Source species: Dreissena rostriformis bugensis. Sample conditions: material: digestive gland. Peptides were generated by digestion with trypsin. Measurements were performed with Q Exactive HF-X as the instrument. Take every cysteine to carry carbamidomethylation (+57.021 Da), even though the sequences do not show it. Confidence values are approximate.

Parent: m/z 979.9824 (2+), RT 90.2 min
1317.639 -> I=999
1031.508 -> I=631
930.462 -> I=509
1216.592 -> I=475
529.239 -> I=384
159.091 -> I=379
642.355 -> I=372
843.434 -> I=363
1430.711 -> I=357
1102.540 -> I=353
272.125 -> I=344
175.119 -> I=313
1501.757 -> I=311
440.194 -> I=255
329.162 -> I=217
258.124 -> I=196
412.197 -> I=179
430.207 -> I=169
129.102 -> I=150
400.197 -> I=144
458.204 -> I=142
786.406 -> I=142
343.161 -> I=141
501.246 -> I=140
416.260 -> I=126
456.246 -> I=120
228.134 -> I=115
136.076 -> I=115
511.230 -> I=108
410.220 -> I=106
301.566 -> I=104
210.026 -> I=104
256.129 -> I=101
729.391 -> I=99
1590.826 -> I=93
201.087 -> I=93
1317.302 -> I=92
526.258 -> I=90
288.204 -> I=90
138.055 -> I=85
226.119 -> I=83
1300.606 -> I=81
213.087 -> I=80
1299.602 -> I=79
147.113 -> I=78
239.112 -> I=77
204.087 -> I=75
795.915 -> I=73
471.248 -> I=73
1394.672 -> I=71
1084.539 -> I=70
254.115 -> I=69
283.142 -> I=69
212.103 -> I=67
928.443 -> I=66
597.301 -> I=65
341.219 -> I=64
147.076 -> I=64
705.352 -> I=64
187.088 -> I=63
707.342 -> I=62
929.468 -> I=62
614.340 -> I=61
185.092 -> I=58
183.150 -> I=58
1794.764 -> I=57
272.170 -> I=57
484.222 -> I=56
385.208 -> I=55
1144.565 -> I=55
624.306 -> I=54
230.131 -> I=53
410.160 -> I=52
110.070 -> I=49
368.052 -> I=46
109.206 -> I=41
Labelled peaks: 159.091 = W immonium; 175.119 = y(1); 185.092 = SP internal; 201.087 = b(2); 254.115 = b(3)-H2O; 258.124 = AW internal; 272.125 = b(3); 288.204 = y(2); 329.162 = AAW internal; 400.197 = AAWA internal; 416.260 = y(3); 430.207 = a(4); 440.194 = b(4)-H2O; 458.204 = b(4); 501.246 = a(5); 511.230 = b(5)-H2O; 529.239 = b(5); 624.306 = b(6)-H2O; 642.355 = y(5); 707.342 = y(14)-NH3^2; 729.391 = y(6); 786.406 = y(7); 843.434 = y(8); 928.443 = b(9); 930.462 = y(9); 1031.508 = y(10); 1084.539 = y(11)-H2O; 1102.540 = y(11); 1216.592 = y(12); 1299.602 = b(14)-H2O; 1300.606 = b(14)-H2O iso1; 1317.639 = y(13); 1430.711 = y(14); 1501.757 = y(15)
Best match: EAAWAITNATSGGSPEQIR
Posterior probability: 99%
Molecular formula: C83H131N25O30
Theoretical neutral mass: 1957.9494 Da
Error: +0.4 ppm
Share of listed intensity explained: 71%
Cleavages seen: 16 of 18
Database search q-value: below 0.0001
From protein: Importin subunit alpha (DPMN_044997, A0A9D4D6W7)
Protein positions: 395-413
Measured neutral mass: 1957.950 Da